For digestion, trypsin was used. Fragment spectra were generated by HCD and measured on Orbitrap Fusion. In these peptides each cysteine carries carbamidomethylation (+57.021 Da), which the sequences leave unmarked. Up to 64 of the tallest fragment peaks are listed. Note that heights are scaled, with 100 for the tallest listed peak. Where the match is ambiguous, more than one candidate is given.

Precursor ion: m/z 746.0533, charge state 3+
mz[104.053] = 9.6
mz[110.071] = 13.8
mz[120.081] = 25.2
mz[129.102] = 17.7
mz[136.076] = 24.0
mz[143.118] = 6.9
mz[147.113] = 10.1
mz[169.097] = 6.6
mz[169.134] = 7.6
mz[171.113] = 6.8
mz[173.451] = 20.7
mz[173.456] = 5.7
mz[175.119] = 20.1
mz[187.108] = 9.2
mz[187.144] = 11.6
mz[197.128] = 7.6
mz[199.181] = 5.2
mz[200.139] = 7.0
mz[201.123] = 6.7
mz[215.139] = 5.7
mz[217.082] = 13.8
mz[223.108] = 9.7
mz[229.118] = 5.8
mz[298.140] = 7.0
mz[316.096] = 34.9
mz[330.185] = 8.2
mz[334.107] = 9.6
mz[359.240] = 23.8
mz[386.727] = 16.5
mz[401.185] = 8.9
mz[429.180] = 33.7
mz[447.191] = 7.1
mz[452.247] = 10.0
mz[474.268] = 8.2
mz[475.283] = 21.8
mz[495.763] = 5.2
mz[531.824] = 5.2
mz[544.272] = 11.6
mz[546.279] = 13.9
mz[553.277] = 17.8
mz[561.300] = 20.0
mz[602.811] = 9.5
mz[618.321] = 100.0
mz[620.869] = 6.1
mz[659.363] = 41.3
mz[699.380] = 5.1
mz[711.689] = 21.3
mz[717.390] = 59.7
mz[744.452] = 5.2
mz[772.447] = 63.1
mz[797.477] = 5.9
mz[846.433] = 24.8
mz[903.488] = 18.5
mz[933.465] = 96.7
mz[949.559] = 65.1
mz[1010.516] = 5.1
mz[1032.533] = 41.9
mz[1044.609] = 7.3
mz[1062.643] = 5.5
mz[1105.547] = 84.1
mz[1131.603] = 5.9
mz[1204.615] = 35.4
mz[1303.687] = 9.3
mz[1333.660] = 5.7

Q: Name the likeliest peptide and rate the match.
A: RAGNFILMSDVVSEVGSDALR
Confidence: 0.99

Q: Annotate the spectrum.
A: 104.05 -> M immonium, 120.08 -> F immonium, 169.10 -> int VS-H2O, 175.12 -> y1, 187.11 -> int VS, 201.12 -> int EV-CO, 217.08 -> int SE, 229.12 -> int EV, 316.10 -> int MSD-H2O, 330.19 -> b6^2, 334.11 -> int MSD, 359.24 -> y3, 386.73 -> b7^2, 447.19 -> int LMSD, 452.25 -> b8^2, 474.27 -> y4, 495.76 -> b9^2, 544.27 -> y5-NH3, 546.28 -> b5, 553.28 -> b10^2, 561.30 -> y5, 602.81 -> b11^2, 618.32 -> y6, 659.36 -> b6, 699.38 -> y7-H2O, 717.39 -> y7, 744.45 -> a7, 772.45 -> b7, 846.43 -> y8, 903.49 -> b8, 933.47 -> y9, 1032.53 -> y10, 1105.55 -> b10, 1131.60 -> y11, 1204.62 -> b11, 1303.69 -> b12, 1333.66 -> y13

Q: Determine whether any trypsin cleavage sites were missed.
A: 1 left uncut: after R1.

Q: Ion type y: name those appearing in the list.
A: y1, y3, y4, y5, y6, y7, y8, y9, y10, y11 and y13.

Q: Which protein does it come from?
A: Arginine--tRNA ligase (argS, A0AA86AJU2, Sulfurospirillum multivorans), residues 363 to 383.

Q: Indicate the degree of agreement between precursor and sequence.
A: The theoretical value, m/z 746.0512, yields a relative error of +2.8 ppm.